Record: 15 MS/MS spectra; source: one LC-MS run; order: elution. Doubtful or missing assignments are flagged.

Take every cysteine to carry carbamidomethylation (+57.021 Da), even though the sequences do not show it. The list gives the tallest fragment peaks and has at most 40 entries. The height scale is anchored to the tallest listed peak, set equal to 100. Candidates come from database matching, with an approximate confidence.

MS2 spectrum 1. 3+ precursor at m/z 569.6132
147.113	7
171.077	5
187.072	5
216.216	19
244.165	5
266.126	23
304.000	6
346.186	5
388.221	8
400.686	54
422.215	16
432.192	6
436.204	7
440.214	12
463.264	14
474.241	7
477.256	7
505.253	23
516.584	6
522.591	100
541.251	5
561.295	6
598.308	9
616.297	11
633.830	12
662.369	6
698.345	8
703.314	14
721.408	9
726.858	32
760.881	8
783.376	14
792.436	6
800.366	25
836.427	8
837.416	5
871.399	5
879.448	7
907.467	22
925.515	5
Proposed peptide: DAPPREAVAPGGDQGGGR, 0.90
Theoretical neutral mass: 1705.8132 Da
Protein's organism: Bos taurus
Ion assignments: b2 at 187.072 | y4 at 346.186 | y9²⁺ at 400.686 | y10²⁺ at 436.204 | y5 at 474.241 | y8 at 703.314 | y16²⁺ at 760.881 | y9 at 800.366 | b8 at 836.427 | y10 at 871.399 | b9 at 907.467

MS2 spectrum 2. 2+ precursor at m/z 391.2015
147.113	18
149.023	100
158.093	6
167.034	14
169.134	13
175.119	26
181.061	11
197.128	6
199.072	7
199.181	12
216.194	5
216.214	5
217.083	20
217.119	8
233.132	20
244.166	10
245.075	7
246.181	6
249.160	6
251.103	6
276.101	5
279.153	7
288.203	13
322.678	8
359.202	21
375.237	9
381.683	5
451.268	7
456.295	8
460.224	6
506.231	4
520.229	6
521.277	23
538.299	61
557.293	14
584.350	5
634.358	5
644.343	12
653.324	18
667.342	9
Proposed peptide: M[Oxidation]ISGMVK, 0.90
Theoretical neutral mass: 780.3874 Da
Ion assignments: y1 at 147.113 | b2-CH4SO at 197.128 | a2 at 233.132 | y2 at 246.181 | prec-CH4SO²⁺ at 359.202 | y5 at 521.277 | y6 at 634.358

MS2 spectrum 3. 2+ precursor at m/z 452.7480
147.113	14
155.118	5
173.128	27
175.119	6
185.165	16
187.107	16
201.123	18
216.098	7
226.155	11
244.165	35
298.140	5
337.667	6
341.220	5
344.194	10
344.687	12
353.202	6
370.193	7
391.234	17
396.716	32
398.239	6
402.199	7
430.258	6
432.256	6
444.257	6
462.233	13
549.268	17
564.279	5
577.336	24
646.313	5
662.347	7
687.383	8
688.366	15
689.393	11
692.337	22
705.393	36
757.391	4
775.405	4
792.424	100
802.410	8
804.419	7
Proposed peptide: LVQEYPR, 0.90
Theoretical neutral mass: 903.4814 Da
Protein's organism: Bos taurus
Ion assignments: y1 at 175.119 | a2 at 185.165 | y5-H2O²⁺ at 337.667 | b3 at 341.220 | y4 at 564.279 | y5 at 692.337

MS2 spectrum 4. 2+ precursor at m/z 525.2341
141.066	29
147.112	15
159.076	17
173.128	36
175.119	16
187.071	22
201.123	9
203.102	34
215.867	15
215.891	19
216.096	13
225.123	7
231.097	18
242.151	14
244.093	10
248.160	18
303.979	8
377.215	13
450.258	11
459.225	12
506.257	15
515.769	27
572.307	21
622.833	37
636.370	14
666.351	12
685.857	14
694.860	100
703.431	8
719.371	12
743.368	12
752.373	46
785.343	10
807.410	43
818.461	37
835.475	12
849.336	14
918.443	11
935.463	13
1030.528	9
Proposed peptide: SLYYDM[Oxidation]NK, 0.90
Theoretical neutral mass: 1048.4535 Da
Protein's organism: Bos taurus
Ion assignments: y1 at 147.112 | a2 at 173.128 | b2 at 201.123 | y6-CH4SO at 785.343 | y6 at 849.336

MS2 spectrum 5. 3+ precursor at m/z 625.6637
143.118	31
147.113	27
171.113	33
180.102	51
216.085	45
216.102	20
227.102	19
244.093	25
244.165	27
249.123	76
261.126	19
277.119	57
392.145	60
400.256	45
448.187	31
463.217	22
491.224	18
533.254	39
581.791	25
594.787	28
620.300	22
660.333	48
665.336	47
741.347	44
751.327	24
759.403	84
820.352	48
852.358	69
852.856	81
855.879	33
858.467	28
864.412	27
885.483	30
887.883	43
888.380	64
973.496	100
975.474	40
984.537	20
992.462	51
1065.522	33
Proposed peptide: ARPEPNPEVEGDLKPAR, 0.60
Ion assignments: b6 at 665.336 | y8 at 885.483 | y9 at 984.537

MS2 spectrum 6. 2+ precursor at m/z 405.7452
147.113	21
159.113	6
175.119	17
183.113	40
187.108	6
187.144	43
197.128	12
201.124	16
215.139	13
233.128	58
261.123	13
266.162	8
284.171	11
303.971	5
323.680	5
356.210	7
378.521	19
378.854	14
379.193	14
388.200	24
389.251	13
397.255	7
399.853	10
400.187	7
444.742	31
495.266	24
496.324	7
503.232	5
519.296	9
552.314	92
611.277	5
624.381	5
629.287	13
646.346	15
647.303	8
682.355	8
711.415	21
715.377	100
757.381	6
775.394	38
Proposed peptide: VSNLLHK, 0.80
Ion assignments: y1 at 147.113 | a2 at 159.113 | b2 at 187.108 | y2-H2O at 266.162 | y2 at 284.171 | y6²⁺ at 356.210 | y3 at 397.255 | y5 at 624.381 | y6 at 711.415

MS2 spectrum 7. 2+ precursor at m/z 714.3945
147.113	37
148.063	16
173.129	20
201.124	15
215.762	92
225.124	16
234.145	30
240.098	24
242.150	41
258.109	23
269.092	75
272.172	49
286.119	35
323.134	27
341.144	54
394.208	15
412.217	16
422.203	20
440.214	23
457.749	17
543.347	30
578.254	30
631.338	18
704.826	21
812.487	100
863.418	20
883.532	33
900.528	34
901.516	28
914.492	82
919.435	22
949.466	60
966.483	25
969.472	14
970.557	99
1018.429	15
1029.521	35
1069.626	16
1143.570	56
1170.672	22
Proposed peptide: EQTVSAPATPLVSK, 0.99
Theoretical neutral mass: 1426.7668 Da
Protein's organism: Bos taurus
Ion assignments: y1 at 147.113 | y2 at 234.145 | b2-H2O at 240.098 | b2 at 258.109 | b3-H2O at 341.144 | b4-H2O at 440.214 | y5 at 543.347 | y8 at 812.487 | y9 at 883.532 | y10 at 970.557 | y11 at 1069.626 | y12 at 1170.672

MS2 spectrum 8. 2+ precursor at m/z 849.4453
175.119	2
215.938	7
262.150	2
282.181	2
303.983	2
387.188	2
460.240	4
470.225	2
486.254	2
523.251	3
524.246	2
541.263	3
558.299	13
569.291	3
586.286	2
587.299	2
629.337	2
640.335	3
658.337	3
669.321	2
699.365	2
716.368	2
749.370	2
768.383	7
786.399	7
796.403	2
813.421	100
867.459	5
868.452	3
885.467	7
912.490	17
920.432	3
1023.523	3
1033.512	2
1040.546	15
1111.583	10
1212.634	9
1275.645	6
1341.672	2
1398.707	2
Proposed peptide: VSLGETAQVPSAPQASR, 0.99
Theoretical neutral mass: 1696.8744 Da
Ion assignments: y1 at 175.119 | y2 at 262.150 | b3-H2O at 282.181 | SLGE internal at 387.188 | b5 at 486.254 | y5 at 558.299 | b6-H2O at 569.291 | b6 at 587.299 | y6 at 629.337 | b7-H2O at 640.335 | b7 at 658.337 | y7 at 716.368 | b8-H2O at 768.383 | b8 at 786.399 | y8 at 813.421 | b9-H2O at 867.459 | b9 at 885.467 | y9 at 912.490 | y10-NH3 at 1023.523 | y10 at 1040.546 | y11 at 1111.583 | y12 at 1212.634 | y13 at 1341.672 | y14 at 1398.707

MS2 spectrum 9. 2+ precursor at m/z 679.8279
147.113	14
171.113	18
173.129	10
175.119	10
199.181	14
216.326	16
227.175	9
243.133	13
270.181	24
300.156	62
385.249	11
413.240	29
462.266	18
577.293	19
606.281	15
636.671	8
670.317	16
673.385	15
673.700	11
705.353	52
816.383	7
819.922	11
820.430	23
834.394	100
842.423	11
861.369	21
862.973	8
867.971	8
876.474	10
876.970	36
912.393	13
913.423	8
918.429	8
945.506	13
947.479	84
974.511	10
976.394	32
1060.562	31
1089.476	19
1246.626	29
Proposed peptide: VGLLDSTTYM[Oxidation]DK, 0.90
Theoretical neutral mass: 1357.6435 Da
Protein's organism: Bos taurus
Ion assignments: y1 at 147.113 | b3 at 270.181 | y7 at 861.369 | y8-CH4SO at 912.393 | y8 at 976.394 | y9 at 1089.476

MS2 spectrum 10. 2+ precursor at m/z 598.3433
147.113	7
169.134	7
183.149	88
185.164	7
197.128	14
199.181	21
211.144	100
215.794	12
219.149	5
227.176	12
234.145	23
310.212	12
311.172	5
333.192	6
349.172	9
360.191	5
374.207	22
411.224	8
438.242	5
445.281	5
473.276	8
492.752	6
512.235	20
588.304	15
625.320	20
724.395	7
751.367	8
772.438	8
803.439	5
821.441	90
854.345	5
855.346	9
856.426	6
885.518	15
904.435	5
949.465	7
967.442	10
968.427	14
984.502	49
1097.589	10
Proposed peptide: NPVLQQVLER, 0.60
Ion assignments: b3 at 311.172 | y6 at 772.438 | y7 at 885.518

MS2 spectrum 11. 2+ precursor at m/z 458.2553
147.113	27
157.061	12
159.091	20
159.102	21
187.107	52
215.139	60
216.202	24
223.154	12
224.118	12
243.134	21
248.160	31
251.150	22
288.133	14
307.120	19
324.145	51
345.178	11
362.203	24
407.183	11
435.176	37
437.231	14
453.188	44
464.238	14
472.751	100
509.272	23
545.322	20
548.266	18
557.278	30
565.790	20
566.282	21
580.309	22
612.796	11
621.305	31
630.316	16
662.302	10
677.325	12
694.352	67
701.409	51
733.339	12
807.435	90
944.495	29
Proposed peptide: DVGVALWR, 0.90
Theoretical neutral mass: 914.4974 Da
Protein's organism: Bos taurus
Ion assignments: imm(W) at 159.091 | a2 at 187.107 | y4 at 545.322 | y6 at 701.409
Probable second peptide in the scan: IEWHLNAFNTK, charge 3, m/z 458.24; its peaks: y1 at 147.113 | b2 at 243.134 | y2 at 248.160 | y3 at 362.203 | y4 at 509.272 | y5 at 580.309 | y6 at 694.352 | y7 at 807.435 | y8 at 944.495

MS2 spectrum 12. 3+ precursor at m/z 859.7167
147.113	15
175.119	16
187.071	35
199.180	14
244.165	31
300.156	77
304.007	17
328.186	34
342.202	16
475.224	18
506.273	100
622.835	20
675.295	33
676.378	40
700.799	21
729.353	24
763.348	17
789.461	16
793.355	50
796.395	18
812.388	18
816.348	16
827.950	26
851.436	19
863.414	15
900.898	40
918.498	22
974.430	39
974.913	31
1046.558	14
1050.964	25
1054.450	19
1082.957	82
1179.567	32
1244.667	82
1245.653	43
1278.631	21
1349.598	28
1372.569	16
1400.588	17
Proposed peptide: GELLGCFGLTEPNHGSDPSGM[Oxidation]ETR, 0.90
Theoretical neutral mass: 2576.1272 Da
Protein's organism: Bos taurus
Ion assignments: y1 at 175.119 | b2 at 187.071 | b3 at 300.156 | y13²⁺ at 700.799 | y7-CH4SO at 729.353 | y7 at 793.355 | y17²⁺ at 900.898 | y18²⁺ at 974.430 | y20-CH4SO²⁺ at 1050.964 | y19²⁺ at 1054.450 | y20²⁺ at 1082.957 | y13 at 1400.588

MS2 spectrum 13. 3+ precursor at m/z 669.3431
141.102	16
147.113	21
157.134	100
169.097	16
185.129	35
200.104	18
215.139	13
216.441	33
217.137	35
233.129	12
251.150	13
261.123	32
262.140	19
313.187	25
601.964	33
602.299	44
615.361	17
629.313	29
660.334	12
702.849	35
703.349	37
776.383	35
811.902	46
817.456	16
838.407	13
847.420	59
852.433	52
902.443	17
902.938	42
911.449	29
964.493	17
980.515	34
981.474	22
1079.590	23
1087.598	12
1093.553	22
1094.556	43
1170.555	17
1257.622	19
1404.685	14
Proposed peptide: AIQAAFFYLEPRHAEDK, 0.99
Theoretical neutral mass: 2005.0058 Da
Ion assignments: y1 at 147.113 | a2 at 157.134 | b2 at 185.129 | QA internal at 200.104 | y2 at 262.140 | b3 at 313.187 | y10²⁺ at 629.313 | y11²⁺ at 702.849 | y11²⁺+i at 703.349 | y12²⁺ at 776.383 | y13²⁺ at 811.902 | y14-H2O²⁺ at 838.407 | y14²⁺ at 847.420 | y7 at 852.433 | y15-H2O²⁺ at 902.443 | y15-NH3²⁺ at 902.938 | y15²⁺ at 911.449 | y8 at 981.474 | y9 at 1094.556 | y10 at 1257.622 | y11 at 1404.685

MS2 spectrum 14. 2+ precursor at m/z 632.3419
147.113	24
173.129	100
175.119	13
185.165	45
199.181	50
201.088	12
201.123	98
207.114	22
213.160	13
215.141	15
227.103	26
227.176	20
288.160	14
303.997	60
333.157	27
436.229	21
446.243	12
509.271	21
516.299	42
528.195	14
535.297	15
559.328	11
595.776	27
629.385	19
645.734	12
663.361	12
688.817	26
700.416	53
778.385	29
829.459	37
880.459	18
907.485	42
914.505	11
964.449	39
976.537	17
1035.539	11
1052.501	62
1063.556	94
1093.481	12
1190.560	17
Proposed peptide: TVSFEALPIMR, 0.99
Theoretical neutral mass: 1262.6693 Da
Protein's organism: Bos taurus
Ion assignments: a2 at 173.129 | y1 at 175.119 | EA internal at 201.088 | b2 at 201.123 | b3 at 288.160 | y4 at 516.299 | y5 at 629.385 | y6 at 700.416 | y7 at 829.459 | y8 at 976.537 | y9 at 1063.556
Probable second peptide in the scan: IINAFFPEGEDQVNFR, charge 3, m/z 632.65; its peaks: b2 at 227.176 | y3 at 436.229 | y4 at 535.297 | b5 at 559.328 | y5 at 663.361 | y6 at 778.385 | y8 at 964.449

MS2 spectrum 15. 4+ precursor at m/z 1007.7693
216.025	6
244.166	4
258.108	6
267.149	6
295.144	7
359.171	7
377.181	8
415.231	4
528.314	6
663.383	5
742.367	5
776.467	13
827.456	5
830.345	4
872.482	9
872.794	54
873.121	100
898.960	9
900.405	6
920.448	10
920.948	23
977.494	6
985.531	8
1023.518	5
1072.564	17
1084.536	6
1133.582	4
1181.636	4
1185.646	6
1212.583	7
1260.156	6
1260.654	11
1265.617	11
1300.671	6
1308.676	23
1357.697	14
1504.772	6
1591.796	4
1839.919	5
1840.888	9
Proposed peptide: EIHHSFQHLLQALNQPSNQLQLSVGNAMFVQEELK, 0.60
Ion assignments: b15²⁺ at 898.960 | y8 at 1023.518 | y11 at 1265.617

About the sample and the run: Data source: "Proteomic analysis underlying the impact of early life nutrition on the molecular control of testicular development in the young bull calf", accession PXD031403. organism=Bos taurus. Sample conditions: material: testes parenchyma. Enzymatic digestion was performed using trypsin. Setup: Q Exactive, HCD.